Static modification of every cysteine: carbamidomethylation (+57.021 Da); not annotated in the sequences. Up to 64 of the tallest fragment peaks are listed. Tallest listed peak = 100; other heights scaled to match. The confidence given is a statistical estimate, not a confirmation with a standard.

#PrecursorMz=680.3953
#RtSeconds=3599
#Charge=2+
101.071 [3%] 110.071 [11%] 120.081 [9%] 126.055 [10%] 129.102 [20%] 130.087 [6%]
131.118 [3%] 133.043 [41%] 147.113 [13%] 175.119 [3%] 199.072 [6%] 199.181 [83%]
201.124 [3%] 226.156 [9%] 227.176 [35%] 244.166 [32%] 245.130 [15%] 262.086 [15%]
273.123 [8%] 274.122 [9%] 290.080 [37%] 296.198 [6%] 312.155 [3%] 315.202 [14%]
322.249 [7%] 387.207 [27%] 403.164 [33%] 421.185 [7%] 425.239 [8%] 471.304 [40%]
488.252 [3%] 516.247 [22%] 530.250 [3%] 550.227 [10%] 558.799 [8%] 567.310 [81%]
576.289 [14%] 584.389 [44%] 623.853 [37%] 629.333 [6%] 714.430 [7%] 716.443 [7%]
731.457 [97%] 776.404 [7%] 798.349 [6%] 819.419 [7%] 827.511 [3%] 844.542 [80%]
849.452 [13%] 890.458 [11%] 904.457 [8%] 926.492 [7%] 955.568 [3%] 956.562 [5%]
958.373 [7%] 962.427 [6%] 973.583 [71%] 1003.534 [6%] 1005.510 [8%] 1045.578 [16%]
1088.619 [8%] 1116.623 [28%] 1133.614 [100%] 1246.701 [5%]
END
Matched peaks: y1+ +K 147.113, y2+ +P 244.166, y3+ +A 315.202, y4+ +R 471.304, y5+ +I 584.389, y6+ +F 731.457, y7+ +L 844.542, y8+ +E 973.583, y9+ +C 1133.614, y9++ 567.310, y10+ +L 1246.701, y10++ 623.853, b2+ +LL 227.176, b3+ +C 387.207, b4+ +E 516.247, b5+ +L 629.333, b6+ +F 776.404, b8+ +IR 1045.578, b9+ +A 1116.623, y1-H2O+ 129.102, y1-NH3+ 130.087, y2-H2O+ 226.156, y6-NH3+ 714.430, y7-NH3+ 827.511, y8-H2O+ 955.568, y8-NH3+ 956.562, y9-NH3++ 558.799, a2+ 199.181, a4+ 488.252, int CE-CO 262.086, int LC 274.122, int CE 290.080, int LCE 403.164, F immonium 120.081, C(cam) immonium 133.043
Top hit: LLCELFIRAPK, probability 99%
Modifications: only the fixed ones
Formula: C63H106N16O15S
Monoisotopic mass: 1358.7744 Da
Protein: Protein polybromo-1 (PBRM1, Q86U86)
Measured neutral mass: 1358.776 Da
Residues the ladder does not order: none

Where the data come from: The sample was sourced from Homo sapiens. Proteins were subjected to digestion with trypsin. These are HCD spectra.